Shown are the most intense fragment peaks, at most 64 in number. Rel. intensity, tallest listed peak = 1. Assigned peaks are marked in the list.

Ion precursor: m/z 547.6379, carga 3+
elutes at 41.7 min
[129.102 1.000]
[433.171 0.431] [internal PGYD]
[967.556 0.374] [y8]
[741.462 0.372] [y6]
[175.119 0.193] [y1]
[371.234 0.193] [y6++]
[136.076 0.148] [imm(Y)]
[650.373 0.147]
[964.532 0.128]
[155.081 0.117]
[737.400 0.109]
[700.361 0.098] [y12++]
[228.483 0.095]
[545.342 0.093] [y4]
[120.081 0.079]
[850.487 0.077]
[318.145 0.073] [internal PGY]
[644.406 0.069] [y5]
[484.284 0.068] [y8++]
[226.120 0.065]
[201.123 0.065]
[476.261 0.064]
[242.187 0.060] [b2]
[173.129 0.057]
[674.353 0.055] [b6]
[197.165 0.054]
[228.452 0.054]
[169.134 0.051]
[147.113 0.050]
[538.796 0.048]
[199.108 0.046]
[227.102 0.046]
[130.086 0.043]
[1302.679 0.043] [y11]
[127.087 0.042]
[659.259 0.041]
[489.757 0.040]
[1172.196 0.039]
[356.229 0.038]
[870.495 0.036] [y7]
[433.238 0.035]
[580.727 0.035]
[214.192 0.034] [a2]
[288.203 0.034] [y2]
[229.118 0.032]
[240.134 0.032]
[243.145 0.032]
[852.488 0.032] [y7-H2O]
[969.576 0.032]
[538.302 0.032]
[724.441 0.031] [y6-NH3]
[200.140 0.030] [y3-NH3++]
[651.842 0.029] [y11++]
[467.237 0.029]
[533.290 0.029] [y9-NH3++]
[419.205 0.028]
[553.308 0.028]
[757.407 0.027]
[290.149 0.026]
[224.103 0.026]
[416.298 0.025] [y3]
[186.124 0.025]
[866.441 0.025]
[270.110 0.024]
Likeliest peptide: KIPGYDPEPVEKLR, very strong
Elemental formula: C75H121N19O22 | Precursor error: -0.9 ppm | Matched intensity: 45% | Bond coverage: 10 of 13 | Protein's organism: Homo sapiens | Measured neutral mass: 1639.892 Da | Order not fixed by the main ion series: K1-I2, G4-D6

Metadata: Material from Homo sapiens was analysed. Sample conditions: strain: HEK-293T; material: nuclear extract; extract: mNeonGreen-Trap immunoprecipitation. Cleaved with trypsin. Instrument = Orbitrap Exploris 480; fragmentation = HCD.